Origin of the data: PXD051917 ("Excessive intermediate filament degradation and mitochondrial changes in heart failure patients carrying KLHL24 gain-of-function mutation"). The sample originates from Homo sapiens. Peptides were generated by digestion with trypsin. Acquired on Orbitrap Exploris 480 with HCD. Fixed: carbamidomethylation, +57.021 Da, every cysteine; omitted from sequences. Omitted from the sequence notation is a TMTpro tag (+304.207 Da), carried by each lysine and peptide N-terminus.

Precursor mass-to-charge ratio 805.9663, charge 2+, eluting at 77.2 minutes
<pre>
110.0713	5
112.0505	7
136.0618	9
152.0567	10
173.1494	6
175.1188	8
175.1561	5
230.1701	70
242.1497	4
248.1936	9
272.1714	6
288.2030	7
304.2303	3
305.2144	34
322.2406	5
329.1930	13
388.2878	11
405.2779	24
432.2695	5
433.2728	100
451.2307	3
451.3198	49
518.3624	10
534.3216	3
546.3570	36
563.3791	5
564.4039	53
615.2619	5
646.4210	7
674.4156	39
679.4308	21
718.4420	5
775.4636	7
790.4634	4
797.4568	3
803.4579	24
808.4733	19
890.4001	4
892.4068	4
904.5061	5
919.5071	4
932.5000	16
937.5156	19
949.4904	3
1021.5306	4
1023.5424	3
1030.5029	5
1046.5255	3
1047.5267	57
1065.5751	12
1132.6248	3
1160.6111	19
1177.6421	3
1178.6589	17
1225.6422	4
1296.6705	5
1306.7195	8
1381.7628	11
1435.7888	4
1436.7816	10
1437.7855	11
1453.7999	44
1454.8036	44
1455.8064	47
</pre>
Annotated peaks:
y1 +K: 451.3198
y2 +L: 564.4039
y3 +D: 679.4308
y4 +E: 808.4733
y5 +E: 937.5156
y6 +Q: 1065.5751
y7 +L: 1178.6589
b1 +Q: 433.2728
b2 +L: 546.3570
b3 +Q: 674.4156
b4 +E: 803.4579
b5 +E: 932.5000
b6 +D: 1047.5267
b7 +L: 1160.6111
y4-H2O: 790.4634
y5-H2O: 919.5071
b6-NH3: 1030.5029
a1: 405.2779
a2: 518.3624
a3: 646.4210
a4: 775.4636
a5: 904.5061
p-NH3^2: 797.4568
int. LQ: 242.1497
tag ion: 305.2144
Possible sequences:
* QLQEEDLK (almost certain)
PTMs: only the fixed ones | Chemical formula: C58[13C]14H121N13[15N]4O23 | Calculated monoisotopic mass: 1609.9172 Da | Intensity explained: 59% | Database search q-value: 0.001 | Residues whose order the peaks leave open: none